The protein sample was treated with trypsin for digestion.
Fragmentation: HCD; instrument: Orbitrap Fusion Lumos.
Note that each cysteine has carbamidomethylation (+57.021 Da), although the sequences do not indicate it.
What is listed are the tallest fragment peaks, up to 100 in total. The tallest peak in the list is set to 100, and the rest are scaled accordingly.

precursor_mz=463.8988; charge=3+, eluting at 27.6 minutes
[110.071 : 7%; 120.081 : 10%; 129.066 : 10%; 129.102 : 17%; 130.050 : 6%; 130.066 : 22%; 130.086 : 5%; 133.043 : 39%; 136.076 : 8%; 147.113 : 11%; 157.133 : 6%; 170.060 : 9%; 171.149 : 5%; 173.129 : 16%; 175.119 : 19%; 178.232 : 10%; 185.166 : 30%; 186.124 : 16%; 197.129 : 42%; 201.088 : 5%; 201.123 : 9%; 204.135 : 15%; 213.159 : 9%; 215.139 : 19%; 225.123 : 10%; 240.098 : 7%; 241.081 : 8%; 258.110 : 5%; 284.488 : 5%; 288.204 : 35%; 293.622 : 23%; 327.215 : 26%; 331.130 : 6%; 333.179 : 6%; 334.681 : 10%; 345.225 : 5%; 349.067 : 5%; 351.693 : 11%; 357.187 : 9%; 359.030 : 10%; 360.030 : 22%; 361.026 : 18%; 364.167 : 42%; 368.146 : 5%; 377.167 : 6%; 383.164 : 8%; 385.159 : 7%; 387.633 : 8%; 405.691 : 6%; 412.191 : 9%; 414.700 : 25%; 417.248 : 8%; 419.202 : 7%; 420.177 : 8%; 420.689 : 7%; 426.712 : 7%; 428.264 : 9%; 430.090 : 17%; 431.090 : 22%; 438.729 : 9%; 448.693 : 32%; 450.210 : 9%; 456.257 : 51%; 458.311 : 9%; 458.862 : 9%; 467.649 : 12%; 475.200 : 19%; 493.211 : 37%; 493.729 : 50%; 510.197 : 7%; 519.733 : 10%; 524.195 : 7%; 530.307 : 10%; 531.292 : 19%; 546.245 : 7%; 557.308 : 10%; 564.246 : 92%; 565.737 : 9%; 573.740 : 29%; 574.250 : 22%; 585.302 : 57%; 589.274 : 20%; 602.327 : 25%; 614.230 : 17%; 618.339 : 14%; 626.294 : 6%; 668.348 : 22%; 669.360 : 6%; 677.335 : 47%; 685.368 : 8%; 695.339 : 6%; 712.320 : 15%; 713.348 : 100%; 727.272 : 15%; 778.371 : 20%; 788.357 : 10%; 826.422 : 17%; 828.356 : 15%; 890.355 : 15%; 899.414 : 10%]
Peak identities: b2-17^2+ 120.081; y1-18 129.102; y1-17 130.086; imm. C(cam) 133.043; y1 147.113; y2-18 186.124; y2 204.135; b3 327.215; b6^2+ 357.187; y3 364.167; a4 428.264; b4 456.257; y4-18 475.200; y4 493.211; a5 557.308; y5 564.246; b5 585.302; y6 677.335; y7-17 788.357
ID: RVAEEQLAECGK
Match probability: 0.99
Lower-ranked matches: none in contention
Chemical formula: C56H96N18O21S
Calculated mass: 1388.6718 Da
Explained intensity: 31%
Bond coverage: 9 of 11
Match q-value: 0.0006
Measured neutral mass: 1388.675 Da
Order taken from the database: R1-A3
Apparently also in the isolation window: ELCSACHNELR (3+, m/z 463.54): y1 175.119; y2 288.204; y3 417.248; y4 531.292; y5 668.348; y7 899.414